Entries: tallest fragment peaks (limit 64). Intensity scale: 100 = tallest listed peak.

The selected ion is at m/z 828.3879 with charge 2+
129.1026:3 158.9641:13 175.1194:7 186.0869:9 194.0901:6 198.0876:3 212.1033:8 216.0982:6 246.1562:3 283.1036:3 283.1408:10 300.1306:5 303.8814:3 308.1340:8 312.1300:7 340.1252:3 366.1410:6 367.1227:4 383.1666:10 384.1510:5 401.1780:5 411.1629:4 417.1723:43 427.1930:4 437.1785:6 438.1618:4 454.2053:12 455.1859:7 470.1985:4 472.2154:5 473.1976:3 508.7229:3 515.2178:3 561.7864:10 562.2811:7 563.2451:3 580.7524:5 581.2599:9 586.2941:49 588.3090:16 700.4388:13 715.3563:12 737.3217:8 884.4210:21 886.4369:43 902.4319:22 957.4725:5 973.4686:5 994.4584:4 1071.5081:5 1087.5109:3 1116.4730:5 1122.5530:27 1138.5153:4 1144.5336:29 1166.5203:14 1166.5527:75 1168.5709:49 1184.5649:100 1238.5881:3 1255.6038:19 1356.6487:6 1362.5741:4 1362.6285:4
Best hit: ANNTAPNAP(+15.99)SNPATGSR [0.70]
Fragment ions:
129.1026 3 ?
158.9641 13 ?
175.1194 7 y_1
186.0869 9 b_2
194.0901 6 ?
198.0876 3 internal-NT-H2O
212.1033 8 internal-PN
216.0982 6 internal-NT
246.1562 3 ?
283.1036 3 b_3-NH3
283.1408 10 internal-APN
300.1306 5 b_3
303.8814 3 ?
308.1340 8 ?
312.1300 7 ?
340.1252 3 ?
366.1410 6 ?
367.1227 4 ?
383.1666 10 b_4-H2O
384.1510 5 b_4-NH3
401.1780 5 b_4
411.1629 4 ?
417.1723 43 ?
427.1930 4 ?
437.1785 6 ?
438.1618 4 ?
454.2053 12 b_5-H2O
455.1859 7 b_5-NH3
470.1985 4 ?
472.2154 5 b_5
473.1976 3 ?
508.7229 3 ?
515.2178 3 ?
561.7864 10 ?
562.2811 7 ?
563.2451 3 ?
580.7524 5 ?
581.2599 9 ?
586.2941 49 ?
588.3090 16 y_6
700.4388 13 ?
715.3563 12 ?
737.3217 8 b_8-NH3
884.4210 21 y_9-H2O
886.4369 43 ?
902.4319 22 y_9
957.4725 5 ?
973.4686 5 y_10
994.4584 4 ?
1071.5081 5 ?
1087.5109 3 y_11
1116.4730 5 ?
1122.5530 27 ?
1138.5153 4 ?
1144.5336 29 ?
1166.5203 14 ?
1166.5527 75 y_12-H2O
1168.5709 49 ?
1184.5649 100 y_12
1238.5881 3 ?
1255.6038 19 y_13
1356.6487 6 y_14
1362.5741 4 ?
1362.6285 4 ?

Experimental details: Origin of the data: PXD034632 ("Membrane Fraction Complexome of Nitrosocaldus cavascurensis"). Sampled organism(s): Candidatus Nitrosocaldus cavascurensis. Conditions of this sample: material: cell membrane fraction; medium: freshwater medium with 1 mM ammonium chloride and 1 mM pyruvate; setting: bioreactor batch culture at 68 °C, pH 7.0; extract: n-dodecyl-beta-D-maltoside solubilized membrane proteins, blue-native PAGE gel bands. The digestion used trypsin. MS/MS acquired on Q Exactive HF. The software merged each recognised isotope cluster into one peak at charge 1.